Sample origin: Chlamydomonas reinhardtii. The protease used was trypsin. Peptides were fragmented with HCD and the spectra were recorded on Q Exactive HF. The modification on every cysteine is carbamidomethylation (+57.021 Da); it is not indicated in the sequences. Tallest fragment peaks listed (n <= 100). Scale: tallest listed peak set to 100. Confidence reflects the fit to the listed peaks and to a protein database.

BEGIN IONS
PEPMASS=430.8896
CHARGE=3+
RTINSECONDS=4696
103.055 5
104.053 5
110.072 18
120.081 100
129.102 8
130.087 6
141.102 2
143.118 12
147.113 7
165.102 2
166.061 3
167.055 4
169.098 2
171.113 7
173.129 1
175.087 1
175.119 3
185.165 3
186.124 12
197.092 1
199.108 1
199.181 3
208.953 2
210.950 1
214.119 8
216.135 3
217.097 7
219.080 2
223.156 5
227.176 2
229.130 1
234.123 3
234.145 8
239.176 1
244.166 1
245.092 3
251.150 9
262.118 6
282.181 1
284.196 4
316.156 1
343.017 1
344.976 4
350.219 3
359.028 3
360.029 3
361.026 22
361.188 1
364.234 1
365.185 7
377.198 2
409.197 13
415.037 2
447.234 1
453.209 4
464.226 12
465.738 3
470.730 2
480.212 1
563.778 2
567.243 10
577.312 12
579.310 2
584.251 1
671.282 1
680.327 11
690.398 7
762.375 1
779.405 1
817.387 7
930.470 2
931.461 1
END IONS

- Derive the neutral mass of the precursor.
  1289.647 Da, obtained as 3 × (m/z − 1.00728).

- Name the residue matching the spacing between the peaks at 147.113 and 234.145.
  Difference 87.032, in line with serine (S) (residue mass 87.032).

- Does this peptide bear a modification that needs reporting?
  No, none to report.

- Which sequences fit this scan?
  FNVIHISDMSK
Chance of being right: 99%

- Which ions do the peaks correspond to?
  - imm. M, 104.053
- imm. H, 110.072
- imm. F, 120.081
- y1-H2O, 129.102
- y1-NH3, 130.087
- y1, 147.113
- int(NV-CO), 186.124
- int(NV), 214.119
- y2-H2O, 216.135
- int(MS), 219.080
- int(IH-CO), 223.156
- a2, 234.123
- y2, 234.145
- b2-NH3, 245.092
- int(IH), 251.150
- b2, 262.118
- int(VIH), 350.219
- b3, 361.188
- int(IHI), 364.234
- y3, 365.185
- y7++, 409.197
- int(HISD), 453.209
- y8++, 465.738
- y4, 480.212
- y5, 567.243
- y6, 680.327
- y7, 817.387
- y8, 930.470